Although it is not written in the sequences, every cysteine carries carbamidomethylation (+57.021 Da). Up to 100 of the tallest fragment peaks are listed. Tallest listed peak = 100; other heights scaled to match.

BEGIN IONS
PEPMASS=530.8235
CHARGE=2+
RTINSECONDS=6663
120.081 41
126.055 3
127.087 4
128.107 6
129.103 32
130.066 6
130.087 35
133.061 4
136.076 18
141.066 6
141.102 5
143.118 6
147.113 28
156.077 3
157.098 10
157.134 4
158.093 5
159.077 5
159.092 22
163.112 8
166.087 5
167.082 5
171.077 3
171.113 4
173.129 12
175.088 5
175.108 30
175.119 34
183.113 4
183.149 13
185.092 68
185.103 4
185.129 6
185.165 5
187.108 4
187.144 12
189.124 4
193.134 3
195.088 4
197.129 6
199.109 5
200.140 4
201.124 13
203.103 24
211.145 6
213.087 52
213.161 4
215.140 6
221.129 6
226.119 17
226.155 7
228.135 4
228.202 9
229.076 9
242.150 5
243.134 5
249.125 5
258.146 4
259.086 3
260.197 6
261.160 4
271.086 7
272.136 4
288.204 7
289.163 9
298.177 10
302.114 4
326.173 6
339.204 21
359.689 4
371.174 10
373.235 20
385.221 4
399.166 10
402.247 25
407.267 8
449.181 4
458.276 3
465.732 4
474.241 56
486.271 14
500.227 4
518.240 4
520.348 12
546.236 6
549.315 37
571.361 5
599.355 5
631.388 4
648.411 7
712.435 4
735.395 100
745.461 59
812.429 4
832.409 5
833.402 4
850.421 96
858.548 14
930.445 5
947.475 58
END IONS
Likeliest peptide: TTLPQLFLK
ID confidence: near certain, 99%
Modifications: none
Calculated mass: 1059.6328 Da
Error: -0.4 ppm
Bond coverage: 7 of 8
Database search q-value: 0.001
Source protein: Receptor-type tyrosine-protein kinase FLT3 (FLT3, P36888)
Position in protein: 255-263
Neutral mass: 1059.632 Da
Ion assignments:
120.081: Imm-F
129.103: y1-H2O
130.087: y1-NH3
147.113: y1
175.108: a2
185.092: b2-H2O
203.103: b2
260.197: y2
298.177: b3-H2O
339.204: int. LPQ
373.235: y6(2+)
407.267: y3
486.271: int. PQLF
520.348: y4
599.355: int. PQLFL
631.388: y5-NH3
648.411: y5
745.461: y6
858.548: y7

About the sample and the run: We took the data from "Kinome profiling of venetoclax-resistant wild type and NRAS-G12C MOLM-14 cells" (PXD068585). Species: Homo sapiens. Sample conditions: strain: MOLM-14; material: cells; genotype: NRAS G12C; extract: multiplexed kinase inhibitor bead enrichment. The peptides come from proteins digested with trypsin. Instrument used: Q Exactive HF. Fragmentation used: HCD.